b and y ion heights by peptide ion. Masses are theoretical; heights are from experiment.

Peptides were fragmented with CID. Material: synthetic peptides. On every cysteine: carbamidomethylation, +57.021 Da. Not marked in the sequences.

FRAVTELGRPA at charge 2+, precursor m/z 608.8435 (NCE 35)
187.108 <6> [y2] 288.169 <3> [b5²⁺]
304.177 <12> [b2] 343.209 <1> [y3]
375.214 <3> [b3] 400.230 <6> [y4]
457.259 <2> [y9²⁺] 474.282 <4> [b4]
513.314 <39> [y5] 515.793 <100> [b9²⁺]
535.309 <5> [y10²⁺] 564.320 <11> [b10²⁺]
575.330 <4> [b5] 642.357 <7> [y6]
704.373 <41> [b6] 743.405 <24> [y7]
817.457 <13> [b7] 842.473 <16> [y8]
874.478 <13> [b8] 913.510 <45> [y9]
1030.579 <1> [b9]

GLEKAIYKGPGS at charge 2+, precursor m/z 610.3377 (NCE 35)
260.124 <11> [y3] 300.155 <8> [b3]
317.146 <32> [y4] 396.716 <1> [y8²⁺]
428.250 <13> [b4] 445.241 <24> [y5]
452.269 <6> [b8²⁺] 460.764 <34> [y9²⁺]
480.779 <2> [b9²⁺] 499.287 <38> [b5]
525.285 <20> [y10²⁺] 529.306 <2> [b10²⁺]
557.816 <8> [b11²⁺] 581.827 <8> [y11²⁺]
721.388 <68> [y7] 775.435 <35> [b7]
792.425 <100> [y8] 903.530 <26> [b8]
920.520 <17> [y9] 960.551 <13> [b9]
1049.563 <4> [y10]

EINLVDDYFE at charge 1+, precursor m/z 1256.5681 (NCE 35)
470.261 <3> [b4] 569.329 <11> [b5]
684.356 <5> [b6] 688.246 <2> [y5]
787.314 <8> [y6] 799.383 <13> [b7]
900.399 <6> [y7] 962.447 <88> [b8]
1014.441 <12> [y8] 1109.515 <100> [b9]
1127.526 <1> [y9]

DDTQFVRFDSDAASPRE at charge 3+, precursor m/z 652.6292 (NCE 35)
231.061 <1> [b2] 304.162 <1> [y2]
332.109 <3> [b3] 401.214 <28> [y3]
416.693 <2> [y8²⁺] 431.706 <3> [b7²⁺]
460.167 <3> [b4] 488.246 <82> [y4]
505.241 <2> [b8²⁺] 547.741 <4> [y10²⁺]
559.283 <76> [y5] 562.754 <9> [b9²⁺]
606.270 <18> [b10²⁺] 607.236 <17> [b5]
625.792 <26> [y11²⁺] 630.321 <24> [y6]
663.784 <7> [b11²⁺] 675.326 <27> [y12²⁺]
699.302 <48> [b12²⁺] 706.304 <17> [b6]
734.821 <100> [b13²⁺] 745.348 <12> [y7]
748.860 <30> [y13²⁺] 778.337 <36> [b14²⁺]
812.889 <17> [y14²⁺] 826.863 <1> [b15²⁺]
832.380 <15> [y8] 862.405 <8> [b7]
863.413 <13> [y15²⁺] 904.914 <9> [b16²⁺]
920.927 <2> [y16²⁺] 947.406 <2> [y9]
1009.474 <3> [b8] 1094.475 <1> [y10]
1124.501 <4> [b9] 1211.533 <1> [b10]